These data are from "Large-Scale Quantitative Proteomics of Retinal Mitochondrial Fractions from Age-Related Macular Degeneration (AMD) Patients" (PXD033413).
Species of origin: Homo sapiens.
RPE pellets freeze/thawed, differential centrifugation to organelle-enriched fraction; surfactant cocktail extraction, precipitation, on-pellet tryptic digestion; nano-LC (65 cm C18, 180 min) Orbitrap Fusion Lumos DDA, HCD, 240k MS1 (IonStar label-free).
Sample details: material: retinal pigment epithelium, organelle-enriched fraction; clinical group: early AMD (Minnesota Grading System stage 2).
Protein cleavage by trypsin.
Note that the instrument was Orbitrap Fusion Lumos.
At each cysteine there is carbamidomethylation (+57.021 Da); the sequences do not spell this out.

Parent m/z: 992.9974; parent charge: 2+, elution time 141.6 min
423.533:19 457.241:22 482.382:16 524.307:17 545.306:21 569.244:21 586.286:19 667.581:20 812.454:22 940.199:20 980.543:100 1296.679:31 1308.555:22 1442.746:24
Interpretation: IGDQEFDSLPALLEFYK
Certainty: 90%
Molecular formula: C93H137N19O29
Monoisotopic mass: 1983.9830 Da
Precursor error: -1.4 ppm
Explained intensity: 54%
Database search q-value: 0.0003
From protein: Adapter molecule crk (CRK, P46108)
Residues: 89-105
Order taken from the database: I1-E5, F6-L9, P10-A11, F15-K17
Peak annotations:
980.543 → y8
1442.746 → y12
812.454 → y6
457.241 → y3
586.286 → y4
524.307 → PALLE internal